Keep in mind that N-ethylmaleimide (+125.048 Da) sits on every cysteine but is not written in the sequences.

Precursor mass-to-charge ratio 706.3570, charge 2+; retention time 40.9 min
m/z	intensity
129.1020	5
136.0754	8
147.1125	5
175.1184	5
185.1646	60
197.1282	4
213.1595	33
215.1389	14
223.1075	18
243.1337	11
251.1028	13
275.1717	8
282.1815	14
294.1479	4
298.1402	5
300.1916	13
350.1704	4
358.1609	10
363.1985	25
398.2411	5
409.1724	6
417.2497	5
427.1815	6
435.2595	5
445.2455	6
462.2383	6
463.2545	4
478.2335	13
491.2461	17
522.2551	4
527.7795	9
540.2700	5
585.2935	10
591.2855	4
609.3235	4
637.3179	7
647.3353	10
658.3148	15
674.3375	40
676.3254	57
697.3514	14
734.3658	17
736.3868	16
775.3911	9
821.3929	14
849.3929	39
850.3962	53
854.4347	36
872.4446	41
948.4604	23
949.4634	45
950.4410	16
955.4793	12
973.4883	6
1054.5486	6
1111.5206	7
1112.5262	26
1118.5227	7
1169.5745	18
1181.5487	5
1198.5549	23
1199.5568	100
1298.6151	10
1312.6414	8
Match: IEDVT[Dehydrated]PVPTDSTR (0.90)
Modifications: dehydration on T5
Calculated mass: 1410.6991 Da
Mass error: +0.3 ppm
Backbone bonds with an ion: 9 of 12
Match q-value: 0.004
Peaks accounted for: 175.1184 -> y_1 | 363.1985 -> y_3 | 676.3254 -> y_6 | 775.3911 -> y_7 | 872.4446 -> y_8 | 955.4793 -> y_9 | 1054.5486 -> y_10 | 527.7795 -> y_10(2+) | 1169.5745 -> y_11 | 585.2935 -> y_11(2+) | 1298.6151 -> y_12 | 243.1337 -> b_2 | 358.1609 -> b_3 | 540.2700 -> b_5 | 637.3179 -> b_6 | 736.3868 -> b_7 | 658.3148 -> y_6-18 | 854.4347 -> y_8-18 | 522.2551 -> b_5-18 | 1118.5227 -> b_11-18 | 215.1389 -> a_2 | 609.3235 -> a_6 | 697.3514 -> p-18(2+) | 298.1402 -> int DVT[Dehydrated] | 427.1815 -> int EDVT[Dehydrated]

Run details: The study's record names Yarrowia lipolytica and Rhodotorula toruloides. Recorded for this sample: strain: IFO0880; material: cells; method: label-free data-dependent acquisition, Orbitrap Fusion Lumos. For digestion, trypsin was used. MS/MS fragmentation: HCD.